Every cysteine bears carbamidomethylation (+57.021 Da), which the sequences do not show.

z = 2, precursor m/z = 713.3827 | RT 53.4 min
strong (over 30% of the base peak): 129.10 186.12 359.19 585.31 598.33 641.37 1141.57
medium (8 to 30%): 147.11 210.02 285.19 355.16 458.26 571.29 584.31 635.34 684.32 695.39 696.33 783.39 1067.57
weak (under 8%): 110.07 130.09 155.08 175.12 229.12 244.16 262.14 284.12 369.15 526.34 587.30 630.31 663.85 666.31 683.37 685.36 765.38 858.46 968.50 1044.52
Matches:
  VGKPGEASIEVPDK - confident
Mods: none
Molecular formula: C62H104N16O22
Error: -0.2 ppm
Intensity explained: 59%
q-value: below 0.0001
Source protein: Periaxin (Prx, O55103)
Order taken from the database: G5-E6, A7-I9
Peak assignments: 129.10 (a2), 1141.57 (y11), 186.12 (internal GK), 359.19 (y3), 571.29 (y11^2), 147.11 (y1), 1067.57 (b11), 458.26 (y4), 635.34 (y12^2), 355.16 (internal PGEA), 285.19 (b3), 229.12 (internal EV), 968.50 (b10), 284.12 (internal PGE), 1044.52 (y10), 858.46 (y8), 130.09 (y1-17), 587.30 (y5), 155.08 (internal PG), 262.14 (y2), 663.85 (y13^2)

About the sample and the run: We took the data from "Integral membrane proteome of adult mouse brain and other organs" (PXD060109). The material is from Mus musculus. The peptides result from digestion with trypsin.